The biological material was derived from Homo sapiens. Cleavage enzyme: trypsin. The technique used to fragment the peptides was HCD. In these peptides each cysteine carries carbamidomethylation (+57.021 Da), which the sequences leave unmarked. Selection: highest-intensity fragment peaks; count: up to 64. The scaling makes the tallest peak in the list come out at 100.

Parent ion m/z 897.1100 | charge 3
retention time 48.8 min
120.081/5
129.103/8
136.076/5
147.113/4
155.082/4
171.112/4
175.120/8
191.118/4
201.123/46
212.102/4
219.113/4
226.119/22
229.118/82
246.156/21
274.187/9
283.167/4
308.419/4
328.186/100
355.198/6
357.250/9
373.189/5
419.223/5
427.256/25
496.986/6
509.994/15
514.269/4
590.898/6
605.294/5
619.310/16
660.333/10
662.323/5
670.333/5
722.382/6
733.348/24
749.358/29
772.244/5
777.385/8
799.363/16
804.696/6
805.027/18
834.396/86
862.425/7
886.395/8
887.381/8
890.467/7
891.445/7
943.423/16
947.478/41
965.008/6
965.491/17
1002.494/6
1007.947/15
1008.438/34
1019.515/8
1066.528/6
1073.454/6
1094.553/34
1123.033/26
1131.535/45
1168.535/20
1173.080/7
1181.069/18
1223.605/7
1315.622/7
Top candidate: DLVVPEKWEESGPQFITNSEEVR as its M+1 isotope, 90%
Molecular formula: C119H182N30O41
Monoisotopic mass: 2687.3079 Da
Explained intensity: 63%
Cleavages seen: 11 of 22
Neutral mass: 2688.308 Da (M+1 peak)
Order taken from the database: D1-L2, P5-G12, P13-Q14, S19-E21
Assignments: 175.120: y(1); 274.187: y(2); 619.310: y(5); 733.348: y(6); 834.396: y(7); 947.478: y(8); 1094.553: y(9); 660.333: y(11)++; 1131.535: y(19)++; 1181.069: y(20)++; 229.118: b(2); 328.186: b(3); 427.256: b(4); 514.269: y(4)-H2O; 1123.033: y(19)-NH3++; 862.425: b(15)-H2O++; 201.123: a(2); 155.082: internal-GP; 226.119: internal-PQ; 355.198: internal-PEK; 373.189: internal-PQF; 799.363: internal-PEKWEE; 120.081: Imm-F